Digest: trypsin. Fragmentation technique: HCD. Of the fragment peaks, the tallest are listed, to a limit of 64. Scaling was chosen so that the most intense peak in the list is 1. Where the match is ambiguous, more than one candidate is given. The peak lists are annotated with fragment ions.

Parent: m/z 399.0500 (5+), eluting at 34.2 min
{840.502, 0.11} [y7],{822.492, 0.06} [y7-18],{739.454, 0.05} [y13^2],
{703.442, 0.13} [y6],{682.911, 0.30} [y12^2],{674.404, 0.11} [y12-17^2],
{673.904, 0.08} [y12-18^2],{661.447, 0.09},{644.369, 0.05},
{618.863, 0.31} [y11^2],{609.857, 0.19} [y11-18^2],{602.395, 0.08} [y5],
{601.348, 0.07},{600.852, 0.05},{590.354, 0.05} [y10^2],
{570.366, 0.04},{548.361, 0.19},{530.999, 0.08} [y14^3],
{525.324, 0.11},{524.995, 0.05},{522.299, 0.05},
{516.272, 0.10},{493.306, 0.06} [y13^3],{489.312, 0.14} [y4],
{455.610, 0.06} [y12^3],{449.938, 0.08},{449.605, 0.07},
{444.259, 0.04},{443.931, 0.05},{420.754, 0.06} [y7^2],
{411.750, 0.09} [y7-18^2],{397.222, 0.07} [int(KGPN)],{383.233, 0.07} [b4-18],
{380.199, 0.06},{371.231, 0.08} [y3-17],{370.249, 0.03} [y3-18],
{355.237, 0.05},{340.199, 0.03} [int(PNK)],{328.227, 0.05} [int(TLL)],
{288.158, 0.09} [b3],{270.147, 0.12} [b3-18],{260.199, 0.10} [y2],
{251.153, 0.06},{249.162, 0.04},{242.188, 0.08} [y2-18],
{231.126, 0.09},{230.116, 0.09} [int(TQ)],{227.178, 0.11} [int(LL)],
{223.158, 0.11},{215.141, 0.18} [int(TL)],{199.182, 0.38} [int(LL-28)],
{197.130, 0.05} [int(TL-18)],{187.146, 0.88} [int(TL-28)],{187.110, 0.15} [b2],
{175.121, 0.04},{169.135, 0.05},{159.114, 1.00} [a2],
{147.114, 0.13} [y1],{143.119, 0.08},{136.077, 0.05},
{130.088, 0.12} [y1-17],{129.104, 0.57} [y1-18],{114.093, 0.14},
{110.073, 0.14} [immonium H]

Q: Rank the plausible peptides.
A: SVTLLIKGPNKHTLTQIK
Confidence: 99%

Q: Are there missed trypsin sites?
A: Cleavage was missed after K7 and K11, for a total of 2.

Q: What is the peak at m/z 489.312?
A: The peak at m/z 489.312 comes from y4, that is, the last 4 residues (TQIK), charge 1+.